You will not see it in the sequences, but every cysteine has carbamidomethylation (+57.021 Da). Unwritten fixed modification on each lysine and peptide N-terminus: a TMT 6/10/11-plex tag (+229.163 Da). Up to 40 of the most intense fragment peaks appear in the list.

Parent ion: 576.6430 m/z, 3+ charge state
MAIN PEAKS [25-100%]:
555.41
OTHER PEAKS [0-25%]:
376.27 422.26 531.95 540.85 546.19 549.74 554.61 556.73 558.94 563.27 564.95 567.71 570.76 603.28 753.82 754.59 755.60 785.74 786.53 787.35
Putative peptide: GYM(+15.99)NREENLK, tentative
Neutral mass: 1726.907 Da
Assigned peaks: 570.76 parent-H2O^3

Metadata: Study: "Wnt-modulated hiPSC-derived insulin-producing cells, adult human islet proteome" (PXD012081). Species: Homo sapiens. Sample details: run type: fraction series; material: hiPSC-derived pancreatic endocrine cells and adult pancreatic islets (mixed in TMT pool); extract: basic pH reversed-phase peptide fraction. The digestion used trypsin. Spectra from Orbitrap Fusion, fragmentation method CID. The fragment scans are low resolution (about ±0.5 m/z).